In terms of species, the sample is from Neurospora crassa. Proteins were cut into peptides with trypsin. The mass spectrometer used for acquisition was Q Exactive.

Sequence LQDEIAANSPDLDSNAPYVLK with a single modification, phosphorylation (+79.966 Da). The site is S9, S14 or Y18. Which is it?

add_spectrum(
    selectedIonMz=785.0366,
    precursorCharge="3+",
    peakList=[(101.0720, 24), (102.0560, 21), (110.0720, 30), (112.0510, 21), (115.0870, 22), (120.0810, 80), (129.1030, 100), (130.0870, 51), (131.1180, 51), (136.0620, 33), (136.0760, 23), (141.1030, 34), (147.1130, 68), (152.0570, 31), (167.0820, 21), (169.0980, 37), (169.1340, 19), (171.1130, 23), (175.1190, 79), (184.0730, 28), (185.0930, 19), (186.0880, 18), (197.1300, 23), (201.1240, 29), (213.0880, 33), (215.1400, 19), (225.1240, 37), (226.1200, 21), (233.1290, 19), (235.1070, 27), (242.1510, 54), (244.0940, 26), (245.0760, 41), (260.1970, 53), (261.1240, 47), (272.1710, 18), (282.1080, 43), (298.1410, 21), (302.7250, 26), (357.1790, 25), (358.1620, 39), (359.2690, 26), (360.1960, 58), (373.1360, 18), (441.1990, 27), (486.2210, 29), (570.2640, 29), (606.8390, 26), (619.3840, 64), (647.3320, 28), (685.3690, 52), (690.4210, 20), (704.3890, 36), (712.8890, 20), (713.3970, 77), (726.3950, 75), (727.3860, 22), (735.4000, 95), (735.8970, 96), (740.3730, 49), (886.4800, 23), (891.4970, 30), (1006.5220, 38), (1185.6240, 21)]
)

Ion(s) y8 at 891.4970 and y9 at 1006.5220: match for S9, no match for S14. Compatible with y5 at 619.3840, y8 at 891.4970 and y9 at 1006.5220: S9. Not compatible: Y18. The answer is S9, corresponding to LQDEIAANS(+79.97)PDLDSNAPYVLK.

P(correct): 99%
Assignments:
* 101.0720 = Q immonium
* 102.0560 = E immonium
* 129.1030 = y1-H2O
* 130.0870 = y1-NH3
* 136.0760 = Y immonium
* 147.1130 = y1
* 225.1240 = b2-NH3
* 242.1510 = b2
* 260.1970 = y2
* 357.1790 = b3
* 358.1620 = int(DEI)
* 359.2690 = y3
* 360.1960 = int(PYV)
* 373.1360 = int(QDE)
* 441.1990 = int(PDLD)
* 486.2210 = b4
* 619.3840 = y5
* 690.4210 = y6
* 891.4970 = y8
* 1006.5220 = y9